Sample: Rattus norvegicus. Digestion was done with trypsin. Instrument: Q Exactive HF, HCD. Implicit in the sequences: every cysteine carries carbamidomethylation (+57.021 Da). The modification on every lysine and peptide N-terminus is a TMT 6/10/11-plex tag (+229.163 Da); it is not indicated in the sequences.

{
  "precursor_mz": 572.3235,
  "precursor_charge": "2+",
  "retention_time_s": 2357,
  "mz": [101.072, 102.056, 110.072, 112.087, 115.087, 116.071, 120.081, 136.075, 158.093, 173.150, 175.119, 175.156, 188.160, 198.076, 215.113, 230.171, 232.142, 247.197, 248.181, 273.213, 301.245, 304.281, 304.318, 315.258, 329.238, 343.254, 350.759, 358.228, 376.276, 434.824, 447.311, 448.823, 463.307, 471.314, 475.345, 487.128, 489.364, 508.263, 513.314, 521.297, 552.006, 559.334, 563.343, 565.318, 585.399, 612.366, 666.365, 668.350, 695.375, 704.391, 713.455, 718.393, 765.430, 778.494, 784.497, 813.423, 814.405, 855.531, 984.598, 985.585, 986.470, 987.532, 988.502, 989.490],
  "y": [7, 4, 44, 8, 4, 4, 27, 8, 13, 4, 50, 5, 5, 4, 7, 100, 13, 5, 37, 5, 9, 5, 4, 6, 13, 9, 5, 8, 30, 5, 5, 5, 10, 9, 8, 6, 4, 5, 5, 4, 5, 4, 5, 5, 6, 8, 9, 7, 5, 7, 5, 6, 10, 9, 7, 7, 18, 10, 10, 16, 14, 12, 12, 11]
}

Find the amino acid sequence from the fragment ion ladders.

Precursor m/z 572.3235 at 2+ works out to 1142.632 Da neutral mass.

y ladder, starting at 19.018 for water plus a proton, read from the C-terminus:
y1 175.119: +156.101 = R
y2 232.142: +57.023 = G
y ion 813.423: +581.281 = residues not identified by this step
What is left from the last y ion to MH+: 330.22 = T with the terminal +229.16

b ladder, read from the N-terminal end, beginning with a proton (1.007):
b ion 565.318: +564.311 = residues not identified by this step
b ion 666.365: +101.047 = T
b ion 765.430: +99.065 = V
Delta mass, final b ion to full peptide (MH+ minus water): 360.20 = residues not identified by this step

Between the cleavages of b 565.318 and y 813.423, by the precursor mass: 234.09 = possibly A + Y, or F + S, or H + P (order not shown)
Between the cleavages of b 765.430 and y 232.142, by the precursor mass: 147.07 = F

Result: T[234.09 Da]TVFGR, incomplete where a mass is shown.

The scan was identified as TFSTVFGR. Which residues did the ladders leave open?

FS accounts for the 234.09 gap (calc. 234.100).
Whole peptide: calculated 1142.629 Da, measured 1142.632.

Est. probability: 0.99
Peak labels:
mz,ion
112.087,imm R-NH3
120.081,imm F
158.093,y1-NH3
175.119,y1
215.113,y2-NH3
230.171,whole tag
232.142,y2
565.318,b3
666.365,b4
765.430,b5
813.423,y7